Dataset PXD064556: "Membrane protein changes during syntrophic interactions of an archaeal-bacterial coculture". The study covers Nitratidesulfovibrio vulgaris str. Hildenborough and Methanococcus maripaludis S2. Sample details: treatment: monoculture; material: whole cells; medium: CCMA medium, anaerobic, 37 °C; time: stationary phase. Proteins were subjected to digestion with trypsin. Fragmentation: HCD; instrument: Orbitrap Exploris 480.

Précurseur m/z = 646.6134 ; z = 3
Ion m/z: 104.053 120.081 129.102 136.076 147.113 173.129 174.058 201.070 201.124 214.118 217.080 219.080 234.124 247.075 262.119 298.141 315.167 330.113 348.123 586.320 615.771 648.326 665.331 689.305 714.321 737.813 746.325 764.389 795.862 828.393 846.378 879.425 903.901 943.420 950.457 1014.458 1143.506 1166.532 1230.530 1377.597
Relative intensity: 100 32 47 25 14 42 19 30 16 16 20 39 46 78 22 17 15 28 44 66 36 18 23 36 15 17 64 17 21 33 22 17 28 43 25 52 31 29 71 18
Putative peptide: MDTVNFSEADYNEM[Oxidation]KK
Confidence: 99%
Close rivals: none in contention
Mods: oxidation on M14
Elemental formula: C81H124N20O31S2
Monoisotopic mass: 1936.8183 Da
Precursor mass error: +0.0 ppm
Explained intensity: 86%
Bonds covered: 12 of 15
Source protein: Elongation factor 1-alpha (tuf, Q6LXI1)
Species: Methanococcus maripaludis
Order not fixed by the main ion series: N12-K15
Matched peaks:
- 147.113: y1
- 665.331: y5
- 828.393: y6
- 943.420: y7
- 1014.458: y8
- 1143.506: y9
- 1230.530: y10
- 615.771: y10(2+)
- 1377.597: y11
- 689.305: y11(2+)
- 746.325: y12(2+)
- 795.862: y13(2+)
- 846.378: y14(2+)
- 903.901: y15(2+)
- 247.075: b2
- 348.123: b3
- 129.102: y1-H2O
- 879.425: y7-CH4SO
- 950.457: y8-CH4SO
- 1166.532: y10-CH4SO
- 737.813: y12-NH3(2+)
- 330.113: b3-H2O
- 219.080: a2
- 173.129: int TV-CO
- 201.124: int TV
- 214.118: int VN
- 217.080: int DT
- 234.124: int NF-CO
- 262.119: int NF
- 315.167: int TVN
- 104.053: Imm-M
- 120.081: Imm-F
- 136.076: Imm-Y